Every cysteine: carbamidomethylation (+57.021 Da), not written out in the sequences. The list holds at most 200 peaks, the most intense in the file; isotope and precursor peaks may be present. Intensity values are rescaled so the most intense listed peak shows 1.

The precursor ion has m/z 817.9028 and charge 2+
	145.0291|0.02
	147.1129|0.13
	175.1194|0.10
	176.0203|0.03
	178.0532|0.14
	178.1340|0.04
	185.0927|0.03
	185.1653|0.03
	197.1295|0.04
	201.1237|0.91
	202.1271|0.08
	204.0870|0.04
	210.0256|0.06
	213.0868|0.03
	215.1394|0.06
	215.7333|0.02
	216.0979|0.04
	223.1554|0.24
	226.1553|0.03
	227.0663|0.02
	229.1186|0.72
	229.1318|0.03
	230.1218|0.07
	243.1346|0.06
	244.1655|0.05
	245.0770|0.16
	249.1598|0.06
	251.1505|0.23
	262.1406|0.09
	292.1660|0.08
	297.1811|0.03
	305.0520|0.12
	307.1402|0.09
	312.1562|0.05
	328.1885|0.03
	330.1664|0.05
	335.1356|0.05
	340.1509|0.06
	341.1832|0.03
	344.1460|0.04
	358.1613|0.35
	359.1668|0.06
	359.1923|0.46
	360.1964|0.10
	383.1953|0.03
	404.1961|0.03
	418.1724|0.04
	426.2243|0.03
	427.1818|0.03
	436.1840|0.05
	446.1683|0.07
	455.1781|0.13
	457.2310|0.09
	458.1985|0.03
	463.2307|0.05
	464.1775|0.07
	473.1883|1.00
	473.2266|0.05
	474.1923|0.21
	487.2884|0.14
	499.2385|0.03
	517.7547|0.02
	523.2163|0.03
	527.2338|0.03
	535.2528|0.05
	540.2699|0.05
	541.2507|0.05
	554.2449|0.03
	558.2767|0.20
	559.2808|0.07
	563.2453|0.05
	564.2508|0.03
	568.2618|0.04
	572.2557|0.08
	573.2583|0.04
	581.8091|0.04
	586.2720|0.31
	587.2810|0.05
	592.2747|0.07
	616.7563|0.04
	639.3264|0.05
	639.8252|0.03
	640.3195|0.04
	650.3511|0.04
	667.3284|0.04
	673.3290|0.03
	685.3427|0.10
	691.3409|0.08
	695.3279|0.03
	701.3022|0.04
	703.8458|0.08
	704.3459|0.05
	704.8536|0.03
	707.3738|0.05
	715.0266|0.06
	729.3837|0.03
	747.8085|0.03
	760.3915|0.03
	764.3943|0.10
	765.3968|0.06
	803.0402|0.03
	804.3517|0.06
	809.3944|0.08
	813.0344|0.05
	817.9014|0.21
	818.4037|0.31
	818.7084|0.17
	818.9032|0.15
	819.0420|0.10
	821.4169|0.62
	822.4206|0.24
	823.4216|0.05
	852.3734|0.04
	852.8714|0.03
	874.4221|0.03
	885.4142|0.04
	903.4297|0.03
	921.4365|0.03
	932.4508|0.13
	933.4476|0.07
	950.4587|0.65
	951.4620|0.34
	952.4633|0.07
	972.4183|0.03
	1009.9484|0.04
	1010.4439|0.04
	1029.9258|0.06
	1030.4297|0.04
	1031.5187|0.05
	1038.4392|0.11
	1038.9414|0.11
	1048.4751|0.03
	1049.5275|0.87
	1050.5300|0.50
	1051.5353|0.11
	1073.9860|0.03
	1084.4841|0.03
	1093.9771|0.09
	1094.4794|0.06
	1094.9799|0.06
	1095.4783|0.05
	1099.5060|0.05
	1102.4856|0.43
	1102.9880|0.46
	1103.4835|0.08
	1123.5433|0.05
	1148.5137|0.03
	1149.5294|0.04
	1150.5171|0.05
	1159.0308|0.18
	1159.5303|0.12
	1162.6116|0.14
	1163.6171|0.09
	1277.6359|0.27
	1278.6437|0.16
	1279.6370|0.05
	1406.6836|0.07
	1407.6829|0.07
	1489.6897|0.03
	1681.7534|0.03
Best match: DLEDIVEGGGYKPDK
Confidence: 0.99
Calculated monoisotopic mass: 1633.7835 Da; Precursor mass error: +4.6 ppm; Explained intensity: 67%; Cleavages seen: 14 of 14; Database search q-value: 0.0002; Species: Mus musculus; Measured neutral mass: 1633.791 Da
Peaks accounted for:
  147.1129 y1
  185.0927 internal PD-CO
  201.1237 a2
  202.1271 a2 M+1
  213.0868 internal PD
  215.1394 internal LE-CO
  226.1553 internal KP
  227.0663 internal ED-H2O
  229.1186 b2
  230.1218 b2 M+1
  243.1346 internal LE
  245.0770 internal ED
  262.1406 y2
  292.1660 internal YK
  328.1885 internal DIV
  330.1664 a3
  335.1356 internal GGGY
  340.1509 b3-H2O
  341.1832 y3-H2O
  358.1613 b3
  359.1668 b3 M+1
  359.1923 y3
  360.1964 y3 M+1
  455.1781 b4-H2O
  457.2310 internal EDIV
  473.1883 b4
  474.1923 b4 M+1
  487.2884 y4
  558.2767 a5
  559.2808 a5 M+1
  568.2618 b5-H2O
  581.8091 y11^2
  586.2720 b5
  587.2810 b5 M+1
  639.3264 y12^2
  639.8252 y12^2 M+1
  650.3511 y5
  667.3284 b6-H2O
  685.3427 b6
  695.3279 y13-NH3^2
  703.8458 y13^2
  704.3459 y13^2 M+1
  704.8536 y13^2 M+2
  707.3738 y6
  760.3915 y14^2
  764.3943 y7
  765.3968 y7 M+1
  809.3944 prec-NH3^2
  817.9014 prec^2
  818.4037 prec^2 M+1
  818.9032 prec^2 M+2
  821.4169 y8
  822.4206 y8 M+1
  823.4216 y8 M+2
  932.4508 y9-H2O
  933.4476 y9-H2O M+1
  950.4587 y9
  951.4620 y9 M+1
  952.4633 y9 M+2
  1031.5187 y10-H2O
  1049.5275 y10
  1050.5300 y10 M+1
  1051.5353 y10 M+2
  1148.5137 b11
  1162.6116 y11
  1163.6171 y11 M+1
  1277.6359 y12
  1278.6437 y12 M+1
  1279.6370 y12 M+2
  1406.6836 y13
  1407.6829 y13 M+1

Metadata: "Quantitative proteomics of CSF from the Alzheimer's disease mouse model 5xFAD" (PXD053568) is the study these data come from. The sample was taken from Mus musculus. 5 µL CSF digested with LysC/trypsin in ammonium bicarbonate with deoxycholate, reduced and alkylated, STAGE-tip C18 desalting; EASY-nLC 1000, 120 min gradient, Q Exactive HF, DDA and DIA; label-free quantification. Protease: trypsin. Measured on Q Exactive HF (HCD).